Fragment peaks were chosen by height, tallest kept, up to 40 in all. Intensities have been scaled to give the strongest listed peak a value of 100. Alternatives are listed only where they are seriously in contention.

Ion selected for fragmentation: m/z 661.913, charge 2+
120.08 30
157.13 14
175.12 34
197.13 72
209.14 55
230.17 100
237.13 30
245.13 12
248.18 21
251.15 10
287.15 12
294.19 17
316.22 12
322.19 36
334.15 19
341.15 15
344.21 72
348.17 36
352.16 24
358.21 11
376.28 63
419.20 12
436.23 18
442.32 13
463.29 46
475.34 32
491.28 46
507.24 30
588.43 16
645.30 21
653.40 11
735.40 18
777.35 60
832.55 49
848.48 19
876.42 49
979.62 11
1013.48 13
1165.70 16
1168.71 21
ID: [TMT6plex]-NFPFLVK[TMT6plex]
Confidence in the match: near certain
Other candidates: -
PTMs: a TMT 6/10/11-plex tag on the N-terminus and a TMT 6/10/11-plex tag on K7
Monoisotopic mass: 1321.8164 Da
Intensity explained: 45%
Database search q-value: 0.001
Species: Homo sapiens
Neutral mass: 1321.811 Da
Residues the ladder does not order: P3-F4
Fragment ions: 376.28 -> y1; 475.34 -> y2; 588.43 -> y3; 832.55 -> y5; 979.62 -> y6; 344.21 -> b1; 491.28 -> b2; 735.40 -> b4; 848.48 -> b5; 316.22 -> a1; 463.29 -> a2; 653.40 -> p-NH3^2+; 358.21 -> internal-PFL; 120.08 -> imm. F; 230.17 -> tag ion

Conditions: The sample analysed here came from Homo sapiens. Experimental condition: material: lung tissue; clinical group: never-smoker lung adenocarcinoma without EGFR or ALK alteration; extract: tryptic peptides, high-pH reversed-phase fraction, global proteome; fraction: 7. Proteins were proteolysed with trypsin. MS/MS on Q Exactive, fragmentation by HCD.